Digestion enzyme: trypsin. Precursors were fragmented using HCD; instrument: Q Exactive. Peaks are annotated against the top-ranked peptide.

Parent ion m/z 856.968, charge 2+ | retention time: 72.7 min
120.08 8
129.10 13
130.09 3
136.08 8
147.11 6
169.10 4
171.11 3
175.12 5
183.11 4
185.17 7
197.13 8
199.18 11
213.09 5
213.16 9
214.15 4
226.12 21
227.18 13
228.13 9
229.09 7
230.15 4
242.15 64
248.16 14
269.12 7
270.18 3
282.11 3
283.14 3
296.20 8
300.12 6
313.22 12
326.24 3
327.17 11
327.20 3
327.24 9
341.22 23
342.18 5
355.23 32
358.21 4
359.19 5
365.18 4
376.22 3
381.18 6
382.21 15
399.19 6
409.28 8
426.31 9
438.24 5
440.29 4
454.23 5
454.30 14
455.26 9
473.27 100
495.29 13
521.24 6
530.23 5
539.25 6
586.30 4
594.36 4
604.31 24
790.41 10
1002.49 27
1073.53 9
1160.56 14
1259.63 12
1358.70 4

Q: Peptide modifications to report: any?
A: No, none to report.

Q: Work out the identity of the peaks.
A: [(129.10, "y(1)-H2O"), (130.09, "y(1)-NH3"), (147.11, "y(1)"), (169.10, "int(AP)"), (185.17, "int(LV-CO)"), (199.18, "int(IL-CO)"), (213.09, "int(PD)"), (213.16, "int(LV)"), (214.15, "a(3)"), (226.12, "int(PQ)"), (227.18, "int(IL)"), (230.15, "y(2)-H2O"), (242.15, "b(3)"), (248.16, "y(2)"), (282.11, "int(PDS-H2O)"), (300.12, "int(PDS)"), (326.24, "int(ILV)"), (327.17, "int(PQT)"), (327.24, "a(4)"), (355.23, "b(4)"), (358.21, "y(3)-H2O"), (359.19, "y(3)-NH3"), (376.22, "y(3)"), (399.19, "int(PDSV)"), (426.31, "a(5)"), (454.30, "b(5)"), (455.26, "y(4)-H2O"), (473.27, "y(4)"), (530.23, "int(PDSVM)"), (586.30, "y(5)-H2O"), (604.31, "y(5)"), (790.41, "y(7)"), (1002.49, "y(9)"), (1073.53, "y(10)"), (1160.56, "y(11)"), (1259.63, "y(12)"), (1358.70, "y(13)")]

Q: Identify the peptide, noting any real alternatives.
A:
#1 GAILVVSAPDSVMPQTK, probability 0.99

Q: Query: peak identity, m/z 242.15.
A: The ion at m/z 242.15 is b(3), corresponding to the first 3 residues (GAI), charge 1+.

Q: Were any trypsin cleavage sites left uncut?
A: Missed cleavages: none.

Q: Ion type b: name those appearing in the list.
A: b3, b4 and b5.

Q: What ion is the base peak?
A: m/z: 473.27 | Ion: y(4) | Description: the last 4 residues (PQTK), charge 1+